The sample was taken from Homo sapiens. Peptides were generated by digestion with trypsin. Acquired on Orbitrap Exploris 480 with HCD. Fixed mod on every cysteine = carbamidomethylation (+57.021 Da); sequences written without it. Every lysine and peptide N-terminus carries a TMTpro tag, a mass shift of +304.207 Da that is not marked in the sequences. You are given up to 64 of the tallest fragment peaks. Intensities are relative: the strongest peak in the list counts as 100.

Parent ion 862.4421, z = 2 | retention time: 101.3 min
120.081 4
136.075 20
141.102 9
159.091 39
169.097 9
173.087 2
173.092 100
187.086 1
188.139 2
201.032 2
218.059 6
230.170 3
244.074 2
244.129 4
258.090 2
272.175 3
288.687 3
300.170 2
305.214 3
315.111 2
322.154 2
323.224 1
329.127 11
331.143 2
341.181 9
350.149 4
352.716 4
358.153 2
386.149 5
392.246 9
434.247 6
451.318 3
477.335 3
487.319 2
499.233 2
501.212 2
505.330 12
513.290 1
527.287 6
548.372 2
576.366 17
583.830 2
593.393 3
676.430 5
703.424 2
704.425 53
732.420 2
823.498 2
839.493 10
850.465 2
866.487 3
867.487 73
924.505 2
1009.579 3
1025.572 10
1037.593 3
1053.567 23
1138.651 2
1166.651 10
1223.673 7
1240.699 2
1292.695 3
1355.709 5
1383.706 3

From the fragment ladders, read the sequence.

Precursor neutral mass is 1722.870 Da (m/z 862.4421, charge state 2+).

From the C-terminus, the y series, with water plus one proton (19.018) as its origin:
y2 173.092: +154.074 = a gap, perhaps G + P
y3 244.129: +71.037 = A
y4 341.181: +97.052 = P
y5 501.212: +160.031 = C(+57.02)
Subtract the last y ion from the whole peptide (MH+): 1222.66 = unidentified residues

The b series is read from the N-terminus and starts from a proton (1.007):
b1 392.246: +391.239 = S with the terminal +304.21
b2 505.330: +113.084 = L/I
b3 576.366: +71.036 = A
b4 704.425: +128.059 = Q
b5 867.487: +163.062 = Y
b6 1053.567: +186.080 = W
b7 1166.651: +113.084 = L/I
b8 1223.673: +57.022 = G
b9 1383.706: +160.033 = C(+57.02)

That gives SLAQYWLGCPA[154.074 Da]; these steps do not settle the rest. Any L could be I.

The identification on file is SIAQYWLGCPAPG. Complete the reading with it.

154.074 Da is PG, whose residues add up to 154.074.
Total: 1722.872 Da calculated, 1722.870 Da from the precursor.

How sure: 99%
Labelled peaks:
| m/z | ion |
|---|---|
| 136.075 | imm. Y |
| 141.102 | internal PA-CO |
| 159.091 | imm. W |
| 169.097 | internal PA |
| 173.092 | y2 |
| 218.059 | internal GC |
| 244.129 | y3 |
| 258.090 | internal CP |
| 272.175 | internal WL-CO |
| 300.170 | internal WL |
| 305.214 | tag ion |
| 315.111 | internal GCP |
| 322.154 | internal YW-CO |
| 329.127 | internal CPA |
| 331.143 | internal LGC |
| 341.181 | y4 |
| 350.149 | internal YW |
| 386.149 | internal GCPA |
| 392.246 | b1 |
| 477.335 | a2 |
| 487.319 | b2-H2O |
| 501.212 | y5 |
| 505.330 | b2 |
| 548.372 | a3 |
| 576.366 | b3 |
| 676.430 | a4 |
| 704.425 | b4 |
| 839.493 | a5 |
| 850.465 | b5-NH3 |
| 867.487 | b5 |
| 1025.572 | a6 |
| 1053.567 | b6 |
| 1138.651 | a7 |
| 1166.651 | b7 |
| 1223.673 | b8 |
| 1355.709 | a9 |
| 1383.706 | b9 |